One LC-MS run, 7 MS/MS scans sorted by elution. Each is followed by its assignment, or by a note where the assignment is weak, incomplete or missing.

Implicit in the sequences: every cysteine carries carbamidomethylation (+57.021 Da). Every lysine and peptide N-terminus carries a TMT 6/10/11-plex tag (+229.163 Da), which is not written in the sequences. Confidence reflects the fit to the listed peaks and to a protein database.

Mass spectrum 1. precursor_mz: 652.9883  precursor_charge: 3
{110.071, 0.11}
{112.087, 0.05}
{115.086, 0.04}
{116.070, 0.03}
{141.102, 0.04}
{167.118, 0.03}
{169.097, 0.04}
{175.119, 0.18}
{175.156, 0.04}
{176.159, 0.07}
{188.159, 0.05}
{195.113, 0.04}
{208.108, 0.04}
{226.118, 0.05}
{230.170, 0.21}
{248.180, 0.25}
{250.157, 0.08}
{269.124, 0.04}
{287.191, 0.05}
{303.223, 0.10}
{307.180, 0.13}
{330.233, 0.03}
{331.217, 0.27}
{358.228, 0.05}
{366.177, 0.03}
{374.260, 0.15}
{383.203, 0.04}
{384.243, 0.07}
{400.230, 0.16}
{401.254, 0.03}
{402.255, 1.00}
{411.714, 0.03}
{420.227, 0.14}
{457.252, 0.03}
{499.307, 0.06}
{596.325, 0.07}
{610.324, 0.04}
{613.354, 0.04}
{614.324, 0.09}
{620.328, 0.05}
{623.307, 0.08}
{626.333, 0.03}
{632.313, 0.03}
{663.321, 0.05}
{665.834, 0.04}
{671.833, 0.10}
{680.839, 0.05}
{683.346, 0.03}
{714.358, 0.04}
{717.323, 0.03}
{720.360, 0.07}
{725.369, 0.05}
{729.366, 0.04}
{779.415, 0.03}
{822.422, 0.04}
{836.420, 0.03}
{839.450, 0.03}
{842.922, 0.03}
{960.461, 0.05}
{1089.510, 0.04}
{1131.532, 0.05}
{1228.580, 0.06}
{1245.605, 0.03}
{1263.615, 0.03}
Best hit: unidentified
Measured neutral mass: 1955.943 Da

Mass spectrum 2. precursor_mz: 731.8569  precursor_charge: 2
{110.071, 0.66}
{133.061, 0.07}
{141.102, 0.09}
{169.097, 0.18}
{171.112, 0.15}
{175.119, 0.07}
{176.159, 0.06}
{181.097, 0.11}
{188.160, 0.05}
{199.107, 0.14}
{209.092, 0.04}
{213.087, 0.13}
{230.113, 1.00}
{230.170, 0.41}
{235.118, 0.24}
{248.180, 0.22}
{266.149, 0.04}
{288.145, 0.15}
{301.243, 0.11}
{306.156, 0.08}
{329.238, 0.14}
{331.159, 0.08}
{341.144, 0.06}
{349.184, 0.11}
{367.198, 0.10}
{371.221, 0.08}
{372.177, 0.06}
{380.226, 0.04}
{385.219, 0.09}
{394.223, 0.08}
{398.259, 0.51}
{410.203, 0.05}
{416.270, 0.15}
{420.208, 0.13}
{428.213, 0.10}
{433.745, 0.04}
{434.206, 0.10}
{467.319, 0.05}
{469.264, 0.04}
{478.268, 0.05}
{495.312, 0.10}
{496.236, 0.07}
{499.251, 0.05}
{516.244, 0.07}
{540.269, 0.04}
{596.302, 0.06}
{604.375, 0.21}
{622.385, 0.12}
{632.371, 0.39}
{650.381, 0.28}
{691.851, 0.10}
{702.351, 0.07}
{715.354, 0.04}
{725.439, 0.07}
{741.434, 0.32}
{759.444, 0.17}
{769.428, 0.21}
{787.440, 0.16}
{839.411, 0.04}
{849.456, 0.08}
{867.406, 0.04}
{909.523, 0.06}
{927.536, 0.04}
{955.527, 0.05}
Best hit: not identified
Measured neutral mass: 1461.699 Da

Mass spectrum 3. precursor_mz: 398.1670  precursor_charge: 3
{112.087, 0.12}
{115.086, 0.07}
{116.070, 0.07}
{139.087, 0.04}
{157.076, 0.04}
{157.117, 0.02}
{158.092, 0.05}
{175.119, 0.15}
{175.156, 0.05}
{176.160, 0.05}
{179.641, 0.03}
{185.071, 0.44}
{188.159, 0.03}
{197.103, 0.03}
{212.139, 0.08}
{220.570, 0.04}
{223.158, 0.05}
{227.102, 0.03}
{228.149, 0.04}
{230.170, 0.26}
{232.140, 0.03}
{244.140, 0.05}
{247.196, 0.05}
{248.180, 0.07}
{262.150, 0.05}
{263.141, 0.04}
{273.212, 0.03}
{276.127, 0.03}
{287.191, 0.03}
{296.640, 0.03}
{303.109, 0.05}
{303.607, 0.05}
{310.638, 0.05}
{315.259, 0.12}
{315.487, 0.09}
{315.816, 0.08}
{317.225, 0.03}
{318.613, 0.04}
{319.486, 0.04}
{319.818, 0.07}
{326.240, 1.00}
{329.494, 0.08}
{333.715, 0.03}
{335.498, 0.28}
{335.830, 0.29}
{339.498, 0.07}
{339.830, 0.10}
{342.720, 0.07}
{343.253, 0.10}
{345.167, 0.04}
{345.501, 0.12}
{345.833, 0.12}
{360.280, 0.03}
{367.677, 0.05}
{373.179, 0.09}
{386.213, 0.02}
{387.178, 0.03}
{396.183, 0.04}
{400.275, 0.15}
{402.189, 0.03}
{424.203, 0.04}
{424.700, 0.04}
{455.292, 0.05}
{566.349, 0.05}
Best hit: none found
Measured neutral mass: 1191.479 Da

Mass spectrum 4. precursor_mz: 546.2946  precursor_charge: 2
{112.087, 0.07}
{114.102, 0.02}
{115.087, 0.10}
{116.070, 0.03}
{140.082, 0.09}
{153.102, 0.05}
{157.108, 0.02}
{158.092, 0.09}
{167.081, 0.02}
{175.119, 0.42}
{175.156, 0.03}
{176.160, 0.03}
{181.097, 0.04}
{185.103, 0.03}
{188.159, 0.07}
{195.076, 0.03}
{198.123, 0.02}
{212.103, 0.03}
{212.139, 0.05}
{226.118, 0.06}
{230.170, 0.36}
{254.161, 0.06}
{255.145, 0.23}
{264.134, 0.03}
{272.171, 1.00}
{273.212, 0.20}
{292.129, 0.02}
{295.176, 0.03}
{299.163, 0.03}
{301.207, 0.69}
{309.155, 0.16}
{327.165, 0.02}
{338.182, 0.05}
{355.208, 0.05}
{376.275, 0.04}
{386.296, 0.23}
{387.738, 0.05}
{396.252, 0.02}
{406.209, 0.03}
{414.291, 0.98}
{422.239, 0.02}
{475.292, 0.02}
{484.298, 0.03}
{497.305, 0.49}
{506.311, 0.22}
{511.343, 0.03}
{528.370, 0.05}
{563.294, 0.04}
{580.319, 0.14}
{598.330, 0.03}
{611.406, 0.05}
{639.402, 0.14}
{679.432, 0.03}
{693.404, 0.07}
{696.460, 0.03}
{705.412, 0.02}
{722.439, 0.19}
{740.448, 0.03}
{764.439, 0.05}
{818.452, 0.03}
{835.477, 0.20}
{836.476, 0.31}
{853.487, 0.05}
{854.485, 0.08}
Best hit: ALPQT(ph)PR (confidence 85%)
Elemental formula: C42[13C]4H80N12[15N]O15P
Precursor error: +0.7 ppm
Measured neutral mass: 1090.575 Da
Peak annotations: y(1) at 175.119 | y(2) at 272.171 | b(1) at 301.207 | b(2) at 414.291 | b(3) at 511.343 | b(4) at 639.402 | y(1)-H2O at 157.108 | y(1)-NH3 at 158.092 | y(2)-H2O at 254.161 | y(2)-NH3 at 255.145 | y(3)-H3PO4 at 355.208 | y(5)-H3PO4 at 580.319 | y(6)-H3PO4 at 693.404 | b(5)-H3PO4 at 722.439 | a(1) at 273.212 | a(2) at 386.296 | a(4) at 611.406 | precursor-H3PO4++ at 497.305 | int PQ-CO at 198.123 | int PQ at 226.118 | R-NH3 immonium at 112.087 | intact tag at 230.170

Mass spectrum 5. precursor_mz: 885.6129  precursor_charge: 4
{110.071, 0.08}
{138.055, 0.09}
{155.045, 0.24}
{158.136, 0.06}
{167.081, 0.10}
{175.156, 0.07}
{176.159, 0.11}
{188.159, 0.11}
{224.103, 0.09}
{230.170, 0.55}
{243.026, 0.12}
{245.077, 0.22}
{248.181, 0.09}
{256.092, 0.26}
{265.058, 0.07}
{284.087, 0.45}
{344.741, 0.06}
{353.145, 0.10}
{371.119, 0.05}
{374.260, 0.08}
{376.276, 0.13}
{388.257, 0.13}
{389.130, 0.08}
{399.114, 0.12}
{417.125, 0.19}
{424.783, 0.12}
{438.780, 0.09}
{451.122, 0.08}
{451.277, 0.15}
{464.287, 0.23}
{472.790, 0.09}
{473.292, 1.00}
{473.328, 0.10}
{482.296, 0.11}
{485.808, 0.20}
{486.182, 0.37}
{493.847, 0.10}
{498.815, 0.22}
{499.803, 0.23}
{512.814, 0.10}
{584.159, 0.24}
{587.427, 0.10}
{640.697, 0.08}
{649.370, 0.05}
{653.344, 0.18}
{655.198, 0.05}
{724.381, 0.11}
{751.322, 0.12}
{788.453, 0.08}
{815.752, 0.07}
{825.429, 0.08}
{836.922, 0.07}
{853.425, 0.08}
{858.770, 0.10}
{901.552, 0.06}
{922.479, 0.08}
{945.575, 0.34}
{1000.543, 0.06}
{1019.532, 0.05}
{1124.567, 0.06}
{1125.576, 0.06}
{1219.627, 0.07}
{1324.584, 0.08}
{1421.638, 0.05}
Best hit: no peptide assigned
Measured neutral mass: 3538.422 Da

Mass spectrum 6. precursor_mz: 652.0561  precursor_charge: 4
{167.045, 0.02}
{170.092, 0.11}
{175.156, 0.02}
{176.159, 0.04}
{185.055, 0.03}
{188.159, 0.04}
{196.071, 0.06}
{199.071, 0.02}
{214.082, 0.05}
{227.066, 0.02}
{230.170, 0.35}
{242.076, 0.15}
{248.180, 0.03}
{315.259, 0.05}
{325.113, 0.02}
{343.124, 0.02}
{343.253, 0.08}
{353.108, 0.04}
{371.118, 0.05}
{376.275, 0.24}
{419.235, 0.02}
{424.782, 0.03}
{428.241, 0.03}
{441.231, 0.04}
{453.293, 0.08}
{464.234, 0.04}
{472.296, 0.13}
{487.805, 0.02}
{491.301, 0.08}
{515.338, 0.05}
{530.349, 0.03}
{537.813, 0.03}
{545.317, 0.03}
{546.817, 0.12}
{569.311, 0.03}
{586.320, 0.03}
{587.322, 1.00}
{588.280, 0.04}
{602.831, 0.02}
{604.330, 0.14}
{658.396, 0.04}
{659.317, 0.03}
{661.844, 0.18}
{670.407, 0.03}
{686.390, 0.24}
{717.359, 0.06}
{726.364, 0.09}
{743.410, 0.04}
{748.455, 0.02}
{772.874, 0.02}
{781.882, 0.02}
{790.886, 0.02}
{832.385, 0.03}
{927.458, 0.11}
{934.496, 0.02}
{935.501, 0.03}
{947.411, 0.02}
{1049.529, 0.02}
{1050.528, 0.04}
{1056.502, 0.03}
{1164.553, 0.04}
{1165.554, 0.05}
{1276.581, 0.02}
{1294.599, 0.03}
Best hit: no peptide assigned
Measured neutral mass: 2604.195 Da

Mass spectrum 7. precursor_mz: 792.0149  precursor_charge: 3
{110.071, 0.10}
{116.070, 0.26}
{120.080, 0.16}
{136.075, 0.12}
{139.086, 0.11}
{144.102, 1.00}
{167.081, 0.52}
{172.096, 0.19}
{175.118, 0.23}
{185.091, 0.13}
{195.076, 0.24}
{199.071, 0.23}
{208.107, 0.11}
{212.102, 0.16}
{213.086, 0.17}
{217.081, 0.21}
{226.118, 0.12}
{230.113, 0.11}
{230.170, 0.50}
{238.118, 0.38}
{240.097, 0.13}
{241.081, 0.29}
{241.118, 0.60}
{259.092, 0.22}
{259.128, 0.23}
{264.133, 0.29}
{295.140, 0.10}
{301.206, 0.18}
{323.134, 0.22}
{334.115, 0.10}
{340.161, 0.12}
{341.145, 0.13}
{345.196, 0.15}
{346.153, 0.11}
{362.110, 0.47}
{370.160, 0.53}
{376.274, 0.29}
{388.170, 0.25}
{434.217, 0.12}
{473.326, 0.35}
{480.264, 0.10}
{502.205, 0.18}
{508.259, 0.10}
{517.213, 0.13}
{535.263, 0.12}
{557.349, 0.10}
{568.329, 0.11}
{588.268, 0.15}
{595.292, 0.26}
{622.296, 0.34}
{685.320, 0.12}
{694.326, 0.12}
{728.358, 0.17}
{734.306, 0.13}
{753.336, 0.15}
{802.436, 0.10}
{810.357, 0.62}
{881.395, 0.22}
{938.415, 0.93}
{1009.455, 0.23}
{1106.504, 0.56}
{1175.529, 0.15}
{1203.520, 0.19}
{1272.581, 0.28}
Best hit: unidentified
Measured neutral mass: 2373.023 Da

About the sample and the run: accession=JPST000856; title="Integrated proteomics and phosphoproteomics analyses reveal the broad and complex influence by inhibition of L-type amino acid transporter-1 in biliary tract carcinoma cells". The origin of the sample is Homo sapiens. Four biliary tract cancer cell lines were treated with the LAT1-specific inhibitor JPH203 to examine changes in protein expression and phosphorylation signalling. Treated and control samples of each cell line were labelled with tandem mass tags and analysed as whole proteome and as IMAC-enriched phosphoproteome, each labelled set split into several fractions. Recorded for this sample: strain: KKU-213; material: biliary tract cancer cells; extract: IMAC phosphopeptide enrichment. Digestion of the proteins employed trypsin. Run on Q Exactive.